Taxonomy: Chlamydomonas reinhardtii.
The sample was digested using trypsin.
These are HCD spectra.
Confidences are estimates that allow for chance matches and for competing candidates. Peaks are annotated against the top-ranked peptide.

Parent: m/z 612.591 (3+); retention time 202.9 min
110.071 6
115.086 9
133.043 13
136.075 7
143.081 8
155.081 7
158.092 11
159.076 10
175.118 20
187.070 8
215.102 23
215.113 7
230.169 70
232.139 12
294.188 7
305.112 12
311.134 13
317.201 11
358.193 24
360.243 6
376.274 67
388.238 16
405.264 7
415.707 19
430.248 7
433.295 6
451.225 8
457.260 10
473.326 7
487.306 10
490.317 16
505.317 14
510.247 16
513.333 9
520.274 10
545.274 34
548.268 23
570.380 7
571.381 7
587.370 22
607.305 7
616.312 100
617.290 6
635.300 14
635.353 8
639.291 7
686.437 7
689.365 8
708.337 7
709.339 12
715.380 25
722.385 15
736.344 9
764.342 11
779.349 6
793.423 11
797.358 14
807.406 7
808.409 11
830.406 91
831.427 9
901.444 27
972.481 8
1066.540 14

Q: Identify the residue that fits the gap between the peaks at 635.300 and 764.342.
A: A residue mass of 129.043, that of glutamate (E), matches the observed gap of 129.042.

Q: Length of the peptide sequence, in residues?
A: 14 residues in total.

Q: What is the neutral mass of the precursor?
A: 1834.751 Da, i.e. (m/z − 1.00728) × 3.

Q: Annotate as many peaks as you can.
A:
175.118 y1
232.139 y2
510.247 y4
639.291 y5
797.358 y7
317.201 b1
388.238 b2
548.268 b3
635.300 b4
764.342 b5
158.092 y1-NH3
215.113 y2-NH3
779.349 y7-H2O
617.290 b4-H2O
360.243 a2
520.274 a3
607.305 a4
736.344 a5
133.043 C(cam) immonium
230.169 tag ion

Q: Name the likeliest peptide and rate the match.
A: [TMT6plex]-SAC[Carbamidomethyl]SEC[Carbamidomethyl]DGTEFMGR
P(correct): 99%

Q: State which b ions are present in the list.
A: b1, b2, b3, b4 and b5.